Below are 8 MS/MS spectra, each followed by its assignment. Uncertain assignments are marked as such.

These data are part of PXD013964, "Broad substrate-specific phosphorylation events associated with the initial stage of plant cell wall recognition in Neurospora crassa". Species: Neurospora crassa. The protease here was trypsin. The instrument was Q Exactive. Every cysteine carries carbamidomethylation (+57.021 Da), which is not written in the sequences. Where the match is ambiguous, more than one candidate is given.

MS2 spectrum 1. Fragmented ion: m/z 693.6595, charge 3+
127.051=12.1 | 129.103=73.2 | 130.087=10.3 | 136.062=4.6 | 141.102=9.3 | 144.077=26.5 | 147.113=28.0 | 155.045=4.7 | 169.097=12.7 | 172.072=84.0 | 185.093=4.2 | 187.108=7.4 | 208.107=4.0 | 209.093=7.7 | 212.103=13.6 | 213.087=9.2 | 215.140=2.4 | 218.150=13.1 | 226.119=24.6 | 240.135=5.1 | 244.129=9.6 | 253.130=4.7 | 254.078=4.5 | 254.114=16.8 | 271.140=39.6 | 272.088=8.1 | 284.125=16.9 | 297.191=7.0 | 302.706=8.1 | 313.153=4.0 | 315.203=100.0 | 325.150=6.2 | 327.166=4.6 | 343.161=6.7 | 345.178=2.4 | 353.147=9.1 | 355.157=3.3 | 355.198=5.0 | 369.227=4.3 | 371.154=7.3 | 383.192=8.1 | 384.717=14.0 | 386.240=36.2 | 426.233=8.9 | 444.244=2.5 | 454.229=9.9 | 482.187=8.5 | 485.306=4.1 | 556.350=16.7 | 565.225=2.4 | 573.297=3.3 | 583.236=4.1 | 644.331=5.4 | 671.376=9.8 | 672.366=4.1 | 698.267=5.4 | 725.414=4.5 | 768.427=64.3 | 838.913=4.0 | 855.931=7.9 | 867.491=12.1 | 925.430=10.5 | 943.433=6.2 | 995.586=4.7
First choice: NGVSSDVET[Phospho]DKVPDAVAPAK
Confidence in the match: uncertain
Alternative assignments: NGVSS[Phospho]DVETDKVPDAVAPAK (outside chance); NGVS[Phospho]SDVETDKVPDAVAPAK (outside chance)
Peak annotations, taking the likeliest candidate:
* 129.103 = y1-H2O
* 130.087 = y1-NH3
* 141.102 = int AP-CO
* 144.077 = a2
* 147.113 = y1
* 155.045 = b2-NH3
* 169.097 = int AP
* 172.072 = b2
* 185.093 = int PD-CO
* 187.108 = int VS
* 213.087 = int PD
* 218.150 = y2
* 240.135 = int APA
* 244.129 = int DK
* 253.130 = b3-H2O
* 254.114 = b3-NH3
* 271.140 = b3
* 284.125 = int PDA
* 297.191 = y3-H2O
* 315.203 = y3
* 383.192 = int VPDA
* 384.717 = y8++
* 386.240 = y4
* 454.229 = int PDAVA
* 485.306 = y5
* 556.350 = y6
* 671.376 = y7
* 768.427 = y8
* 855.931 = y17-H3PO4++
* 867.491 = y9
* 995.586 = y10

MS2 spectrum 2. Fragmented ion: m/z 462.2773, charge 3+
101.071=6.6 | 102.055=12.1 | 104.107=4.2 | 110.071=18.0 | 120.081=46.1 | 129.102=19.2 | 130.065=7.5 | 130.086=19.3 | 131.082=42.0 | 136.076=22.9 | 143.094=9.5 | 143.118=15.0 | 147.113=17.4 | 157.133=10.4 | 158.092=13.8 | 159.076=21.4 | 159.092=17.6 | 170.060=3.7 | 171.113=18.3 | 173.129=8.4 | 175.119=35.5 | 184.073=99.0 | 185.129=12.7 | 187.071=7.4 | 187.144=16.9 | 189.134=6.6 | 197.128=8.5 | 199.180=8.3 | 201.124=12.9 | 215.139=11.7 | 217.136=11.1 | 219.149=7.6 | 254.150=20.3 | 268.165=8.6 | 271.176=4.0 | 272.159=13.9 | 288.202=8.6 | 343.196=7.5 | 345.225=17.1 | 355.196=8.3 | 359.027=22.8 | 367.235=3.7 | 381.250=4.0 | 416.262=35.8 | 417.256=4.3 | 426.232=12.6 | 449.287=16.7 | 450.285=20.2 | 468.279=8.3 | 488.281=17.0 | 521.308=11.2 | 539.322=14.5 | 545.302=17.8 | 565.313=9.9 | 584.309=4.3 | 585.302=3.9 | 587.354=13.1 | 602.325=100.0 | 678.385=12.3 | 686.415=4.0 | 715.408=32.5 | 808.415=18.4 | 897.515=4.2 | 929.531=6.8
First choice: ASLALTILGEAGLR
Confidence in the match: secure
Formula: C61H109N17O19; Calculated mass: 1383.8086 Da; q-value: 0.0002
Peak annotations:
* 102.055 = E immonium
* 131.082 = a2
* 158.092 = y1-NH3
* 159.076 = b2
* 175.119 = y1
* 254.150 = b3-H2O
* 271.176 = y2-NH3
* 272.159 = b3
* 288.202 = y2
* 343.196 = b4
* 345.225 = y3
* 416.262 = y4
* 539.322 = b6-H2O
* 545.302 = y5
* 584.309 = y6-H2O
* 585.302 = y6-NH3
* 602.325 = y6
* 715.408 = y7
* 929.531 = y9

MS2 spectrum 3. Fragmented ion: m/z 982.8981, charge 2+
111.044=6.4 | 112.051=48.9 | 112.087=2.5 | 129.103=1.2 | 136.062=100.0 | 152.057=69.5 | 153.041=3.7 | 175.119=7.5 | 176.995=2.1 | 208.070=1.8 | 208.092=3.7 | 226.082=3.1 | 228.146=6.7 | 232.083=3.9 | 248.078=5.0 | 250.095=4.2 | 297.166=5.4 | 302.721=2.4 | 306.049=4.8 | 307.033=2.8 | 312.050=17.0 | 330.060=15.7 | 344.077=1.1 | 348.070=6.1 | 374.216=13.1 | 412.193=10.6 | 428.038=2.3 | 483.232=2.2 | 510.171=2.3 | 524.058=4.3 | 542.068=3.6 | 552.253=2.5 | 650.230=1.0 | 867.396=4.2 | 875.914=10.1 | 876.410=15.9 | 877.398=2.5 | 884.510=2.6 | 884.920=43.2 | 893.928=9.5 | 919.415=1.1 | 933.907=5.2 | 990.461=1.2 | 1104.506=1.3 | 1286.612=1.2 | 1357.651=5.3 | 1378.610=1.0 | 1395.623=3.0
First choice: RAS[Phospho]DAS[Phospho]INASTNQDAQR
Confidence in the match: probable
Formula: C69H119N27O36P2; Calculated mass: 1963.7786 Da; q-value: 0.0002
Peak annotations:
* 112.087 = R-NH3 immonium
* 175.119 = y1
* 228.146 = b2
* 297.166 = b3-H3PO4
* 374.216 = y3
* 412.193 = b4-H3PO4
* 483.232 = b5-H3PO4
* 510.171 = b4
* 650.230 = b6-H3PO4
* 919.415 = y8
* 933.907 = precursor-H3PO4++
* 990.461 = y9
* 1104.506 = y10
* 1286.612 = y12-H3PO4
* 1357.651 = y13-H3PO4

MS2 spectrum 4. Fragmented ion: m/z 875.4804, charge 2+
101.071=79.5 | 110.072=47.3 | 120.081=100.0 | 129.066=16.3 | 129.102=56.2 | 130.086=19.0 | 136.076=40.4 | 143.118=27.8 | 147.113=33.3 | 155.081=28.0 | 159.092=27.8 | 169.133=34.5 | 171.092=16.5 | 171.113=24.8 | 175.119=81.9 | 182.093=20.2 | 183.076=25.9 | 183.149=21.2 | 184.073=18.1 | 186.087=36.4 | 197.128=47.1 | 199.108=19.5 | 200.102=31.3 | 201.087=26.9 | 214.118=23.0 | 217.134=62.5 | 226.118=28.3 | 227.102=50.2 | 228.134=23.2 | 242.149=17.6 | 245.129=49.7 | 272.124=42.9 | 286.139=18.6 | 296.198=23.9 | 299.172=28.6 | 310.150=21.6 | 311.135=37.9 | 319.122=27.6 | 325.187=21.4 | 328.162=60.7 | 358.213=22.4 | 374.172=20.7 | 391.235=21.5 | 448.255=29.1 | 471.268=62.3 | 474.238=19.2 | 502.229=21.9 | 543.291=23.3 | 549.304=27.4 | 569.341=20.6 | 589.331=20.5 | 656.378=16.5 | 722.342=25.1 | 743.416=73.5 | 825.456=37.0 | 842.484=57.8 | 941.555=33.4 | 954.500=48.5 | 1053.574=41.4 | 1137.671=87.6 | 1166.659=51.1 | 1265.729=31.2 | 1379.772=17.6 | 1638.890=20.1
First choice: EAAVNVLVEHVVSIDR
Confidence in the match: secure
Formula: C76H128N22O25; Calculated mass: 1748.9421 Da; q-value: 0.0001
Peak annotations:
* 110.072 = H immonium
* 175.119 = y1
* 183.076 = b2-H2O
* 201.087 = b2
* 242.149 = int AAV
* 272.124 = b3
* 589.331 = y5
* 825.456 = y7
* 954.500 = y8
* 1053.574 = y9
* 1166.659 = y10
* 1265.729 = y11
* 1379.772 = y12

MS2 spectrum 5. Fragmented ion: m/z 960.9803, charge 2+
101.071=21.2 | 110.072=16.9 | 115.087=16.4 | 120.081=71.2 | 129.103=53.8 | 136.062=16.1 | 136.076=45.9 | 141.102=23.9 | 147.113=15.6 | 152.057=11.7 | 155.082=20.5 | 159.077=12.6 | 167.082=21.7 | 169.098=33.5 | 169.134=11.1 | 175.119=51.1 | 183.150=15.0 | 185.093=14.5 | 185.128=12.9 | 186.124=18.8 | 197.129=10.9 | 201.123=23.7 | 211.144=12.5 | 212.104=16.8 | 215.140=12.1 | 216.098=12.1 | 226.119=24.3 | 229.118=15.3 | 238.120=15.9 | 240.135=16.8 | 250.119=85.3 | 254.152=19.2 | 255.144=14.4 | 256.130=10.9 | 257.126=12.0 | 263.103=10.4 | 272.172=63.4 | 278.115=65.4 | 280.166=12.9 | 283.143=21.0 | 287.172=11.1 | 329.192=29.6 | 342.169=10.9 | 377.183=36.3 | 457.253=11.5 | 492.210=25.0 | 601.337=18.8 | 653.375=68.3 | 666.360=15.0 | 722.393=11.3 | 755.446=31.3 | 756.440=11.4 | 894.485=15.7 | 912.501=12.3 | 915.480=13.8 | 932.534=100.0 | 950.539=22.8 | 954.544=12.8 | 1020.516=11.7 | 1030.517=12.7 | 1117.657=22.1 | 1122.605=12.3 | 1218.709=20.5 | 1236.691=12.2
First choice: NYVDLTGKPLS[Phospho]PVQGPR
Confidence in the match: secure
Formula: C82H134N23O28P; Calculated mass: 1919.9506 Da
Peak annotations:
* 101.071 = Q immonium
* 136.076 = Y immonium
* 155.082 = int GP
* 159.077 = int TG
* 169.134 = int PV-CO
* 175.119 = y1
* 183.150 = int PL-CO
* 186.124 = int GK
* 197.129 = int PV
* 201.123 = int DL-CO
* 211.144 = int PL
* 215.140 = int LT
* 229.118 = int DL
* 250.119 = a2
* 255.144 = y2-NH3
* 272.172 = y2
* 278.115 = b2
* 283.143 = int QGP
* 287.172 = int TGK
* 329.192 = y3
* 377.183 = b3
* 457.253 = y4
* 492.210 = b4
* 653.375 = y6
* 722.393 = y7-H3PO4
* 932.534 = y9-H3PO4
* 1030.517 = y9
* 1117.657 = y11-H3PO4
* 1218.709 = y12-H3PO4

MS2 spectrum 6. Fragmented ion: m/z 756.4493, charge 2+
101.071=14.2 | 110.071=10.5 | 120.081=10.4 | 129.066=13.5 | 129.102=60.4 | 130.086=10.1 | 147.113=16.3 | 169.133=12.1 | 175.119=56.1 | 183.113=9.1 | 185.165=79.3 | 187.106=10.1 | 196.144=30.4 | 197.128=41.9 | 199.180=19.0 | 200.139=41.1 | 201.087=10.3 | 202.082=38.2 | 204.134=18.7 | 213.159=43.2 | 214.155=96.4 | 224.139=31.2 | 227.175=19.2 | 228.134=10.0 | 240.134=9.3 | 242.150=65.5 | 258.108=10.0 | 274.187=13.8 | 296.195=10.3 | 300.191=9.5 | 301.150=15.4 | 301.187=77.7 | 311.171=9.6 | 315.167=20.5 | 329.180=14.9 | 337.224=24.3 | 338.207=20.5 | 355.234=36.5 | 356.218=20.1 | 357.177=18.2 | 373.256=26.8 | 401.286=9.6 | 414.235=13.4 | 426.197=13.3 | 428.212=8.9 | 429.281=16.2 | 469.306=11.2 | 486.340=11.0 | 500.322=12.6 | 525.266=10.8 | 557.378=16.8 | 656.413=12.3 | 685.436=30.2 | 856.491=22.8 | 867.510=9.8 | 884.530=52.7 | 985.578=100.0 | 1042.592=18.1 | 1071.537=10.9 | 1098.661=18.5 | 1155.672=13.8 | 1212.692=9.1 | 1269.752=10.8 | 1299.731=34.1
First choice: IVSNLTQAQAIVVR
Confidence in the match: secure
Formula: C66H118N20O20; Calculated mass: 1510.8831 Da; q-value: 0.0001
Peak annotations:
* 101.071 = Q immonium
* 175.119 = y1
* 185.165 = a2
* 213.159 = b2
* 274.187 = y2
* 300.191 = b3
* 301.150 = int VSN
* 311.171 = int NLT-H2O
* 315.167 = int SNL
* 329.180 = int NLT
* 373.256 = y3
* 414.235 = b4
* 486.340 = y4
* 557.378 = y5
* 685.436 = y6
* 867.510 = y8-NH3
* 884.530 = y8
* 985.578 = y9
* 1098.661 = y10
* 1212.692 = y11
* 1299.731 = y12

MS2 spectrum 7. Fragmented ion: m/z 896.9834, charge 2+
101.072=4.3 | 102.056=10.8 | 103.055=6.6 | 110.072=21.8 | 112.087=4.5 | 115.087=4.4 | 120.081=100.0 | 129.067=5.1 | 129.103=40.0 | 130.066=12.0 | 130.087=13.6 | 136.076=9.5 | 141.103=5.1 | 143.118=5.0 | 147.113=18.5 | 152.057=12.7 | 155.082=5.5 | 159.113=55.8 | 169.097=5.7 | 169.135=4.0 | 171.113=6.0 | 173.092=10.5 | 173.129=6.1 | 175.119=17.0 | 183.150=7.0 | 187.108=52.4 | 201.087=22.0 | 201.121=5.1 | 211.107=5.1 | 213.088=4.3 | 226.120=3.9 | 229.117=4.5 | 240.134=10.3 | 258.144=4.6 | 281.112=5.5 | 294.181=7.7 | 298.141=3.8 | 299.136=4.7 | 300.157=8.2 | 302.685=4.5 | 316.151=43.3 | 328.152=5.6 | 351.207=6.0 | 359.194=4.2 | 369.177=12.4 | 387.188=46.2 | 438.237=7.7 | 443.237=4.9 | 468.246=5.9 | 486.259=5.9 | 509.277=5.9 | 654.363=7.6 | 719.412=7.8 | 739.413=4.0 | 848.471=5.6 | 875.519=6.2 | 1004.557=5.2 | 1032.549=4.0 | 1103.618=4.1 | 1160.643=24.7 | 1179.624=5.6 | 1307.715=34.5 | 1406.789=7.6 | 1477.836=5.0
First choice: SVEAVFGVERPIASGFK
Confidence in the match: secure
Formula: C82H129N21O24; Calculated mass: 1791.9519 Da; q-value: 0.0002
Peak annotations:
* 102.056 = E immonium
* 112.087 = R-NH3 immonium
* 120.081 = F immonium
* 129.103 = y1-H2O
* 130.087 = y1-NH3
* 143.118 = int AV-CO
* 147.113 = y1
* 159.113 = a2
* 169.097 = b2-H2O
* 171.113 = int AV
* 173.092 = int EA-CO
* 187.108 = b2
* 201.087 = int EA
* 211.107 = int VE-H2O
* 229.117 = int VE
* 294.181 = y2
* 298.141 = b3-H2O
* 300.157 = int VEA
* 316.151 = b3
* 351.207 = y3
* 359.194 = a4
* 369.177 = b4-H2O
* 387.188 = b4
* 438.237 = y4
* 468.246 = b5-H2O
* 486.259 = b5
* 509.277 = y5
* 654.363 = y12++
* 719.412 = y7
* 739.413 = y14++
* 875.519 = y8
* 1004.557 = y9
* 1103.618 = y10
* 1160.643 = y11
* 1307.715 = y12
* 1406.789 = y13
* 1477.836 = y14

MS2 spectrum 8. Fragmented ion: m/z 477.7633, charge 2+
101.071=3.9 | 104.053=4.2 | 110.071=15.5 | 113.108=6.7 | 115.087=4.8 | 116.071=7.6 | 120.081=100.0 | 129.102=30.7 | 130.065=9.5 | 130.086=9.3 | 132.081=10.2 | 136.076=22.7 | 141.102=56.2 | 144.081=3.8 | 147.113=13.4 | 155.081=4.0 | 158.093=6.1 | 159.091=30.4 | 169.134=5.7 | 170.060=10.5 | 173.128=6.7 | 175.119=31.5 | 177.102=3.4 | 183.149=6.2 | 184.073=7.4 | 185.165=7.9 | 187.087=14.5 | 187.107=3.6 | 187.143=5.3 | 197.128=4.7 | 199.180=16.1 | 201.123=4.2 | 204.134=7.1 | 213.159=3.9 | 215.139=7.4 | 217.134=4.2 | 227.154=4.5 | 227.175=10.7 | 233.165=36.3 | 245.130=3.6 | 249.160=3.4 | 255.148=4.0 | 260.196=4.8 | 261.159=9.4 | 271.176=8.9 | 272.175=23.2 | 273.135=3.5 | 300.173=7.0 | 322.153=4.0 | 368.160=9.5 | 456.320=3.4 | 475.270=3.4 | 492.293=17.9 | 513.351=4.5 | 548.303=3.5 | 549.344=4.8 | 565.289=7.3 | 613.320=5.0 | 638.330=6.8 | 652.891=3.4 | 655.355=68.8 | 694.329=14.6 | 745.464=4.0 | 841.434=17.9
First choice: IWYGFLR
Confidence in the match: probable
Formula: C49H67N11O9; Calculated mass: 953.5123 Da; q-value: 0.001
Peak annotations:
* 120.081 = F immonium
* 136.076 = Y immonium
* 158.093 = y1-NH3
* 159.091 = W immonium
* 175.119 = y1
* 233.165 = int FL-CO
* 261.159 = int FL
* 271.176 = y2-NH3
* 272.175 = a2
* 300.173 = b2
* 368.160 = int YGF
* 475.270 = y4-NH3
* 492.293 = y4
* 638.330 = y5-NH3
* 655.355 = y5
* 841.434 = y6